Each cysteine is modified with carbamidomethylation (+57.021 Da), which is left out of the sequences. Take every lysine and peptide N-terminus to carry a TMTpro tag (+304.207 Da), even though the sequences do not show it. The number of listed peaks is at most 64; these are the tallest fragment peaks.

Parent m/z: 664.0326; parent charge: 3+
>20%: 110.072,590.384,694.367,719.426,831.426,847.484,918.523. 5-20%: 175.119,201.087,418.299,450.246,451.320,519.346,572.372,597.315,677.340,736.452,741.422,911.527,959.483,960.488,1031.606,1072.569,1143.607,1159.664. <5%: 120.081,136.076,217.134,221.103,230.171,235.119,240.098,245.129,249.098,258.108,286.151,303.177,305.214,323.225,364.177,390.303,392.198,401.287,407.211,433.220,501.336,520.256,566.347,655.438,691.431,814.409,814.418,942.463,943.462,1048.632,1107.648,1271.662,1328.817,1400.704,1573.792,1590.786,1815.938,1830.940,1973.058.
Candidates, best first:
1. LTAEQALQHPFFQR (very high, 99%)
Modified residues: only the fixed ones
Formula: C85[13C]7H141N23[15N]2O24
Precursor error: +0.1 ppm
Backbone bonds with an ion: 13 of 13
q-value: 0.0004
Source protein: phosphorylase kinase (PHKG2, A0A9F2W9Z1)
Residues: 280-293
Protein's organism: Python bivittatus
Precursor neutral mass: 1989.076 Da
Residues the ladder does not order: none
Annotated peaks: 110.07: imm H; 120.08: imm F; 175.12: y(1); 201.09: int(AE); 217.13: int(PF-CO); 235.12: int(HP); 240.10: int(EQ-H2O); 245.13: int(PF); 258.11: int(EQ); 286.15: y(2)-NH3; 303.18: y(2); 305.21: intact tag; 390.30: a(1); 392.20: int(PFF); 418.30: b(1); 433.22: y(3)-NH3; 450.25: y(3); 501.34: b(2)-H2O; 519.35: b(2); 520.26: int(PFFQ); 572.37: b(3)-H2O; 590.38: b(3); 597.32: y(4); 677.34: y(5)-NH3; 691.43: a(4); 694.37: y(5); 719.43: b(4); 831.43: y(6); 847.48: b(5); 918.52: b(6); 942.46: y(7)-NH3; 959.48: y(7); 1031.61: b(7); 1072.57: y(8); 1143.61: y(9); 1159.66: b(8); 1271.66: y(10); 1400.70: y(11)

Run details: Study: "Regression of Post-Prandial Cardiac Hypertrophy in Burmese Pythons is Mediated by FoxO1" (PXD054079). Organism of origin: Python bivittatus. Sample conditions: material: heart ventricle tissue; mixed: pooled feeding timepoints (TMT multiplex). Digested with trypsin. Instrument: Q Exactive HF-X. The peak lists were processed by MaxQuant, which moves fragments of known charge to their 1+ m/z.